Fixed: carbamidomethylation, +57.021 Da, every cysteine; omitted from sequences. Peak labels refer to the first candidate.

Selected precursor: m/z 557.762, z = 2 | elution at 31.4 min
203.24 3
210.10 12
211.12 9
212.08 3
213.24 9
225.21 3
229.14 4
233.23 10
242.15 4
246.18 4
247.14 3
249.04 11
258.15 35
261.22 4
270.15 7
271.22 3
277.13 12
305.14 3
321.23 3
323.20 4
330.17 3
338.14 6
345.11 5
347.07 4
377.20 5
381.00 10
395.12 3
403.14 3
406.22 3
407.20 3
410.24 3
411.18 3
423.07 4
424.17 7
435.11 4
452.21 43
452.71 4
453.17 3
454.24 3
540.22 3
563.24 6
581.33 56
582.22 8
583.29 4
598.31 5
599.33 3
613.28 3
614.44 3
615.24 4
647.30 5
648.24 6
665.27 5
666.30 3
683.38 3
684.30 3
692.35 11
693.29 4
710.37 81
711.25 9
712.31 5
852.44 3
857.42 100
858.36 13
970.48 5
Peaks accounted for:
y7	857.42
y6	710.37
y5	581.33
y4	452.21
b3	258.15
y7 iso1	858.36
y6-H2O or a7	692.35
y6 iso1	711.25
y5 iso1	582.22
y5-H2O	563.24
y2	338.14
y8	970.48
y2-NH3	321.23
y3	395.12
Candidate: SGLFEQ[+0.9840]GGYR [0.99]
Mods: deamidation on Q6
Monoisotopic mass: 1113.5091 Da
Matched intensity: 61%
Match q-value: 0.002
Precursor neutral mass: 1113.509 Da
Order not shown by the fragments: S1-G2, Y9-R10

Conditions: Peptides were generated by digestion with trypsin. Fragmentation: HCD. MS2 resolution: low (0.5 m/z tolerance).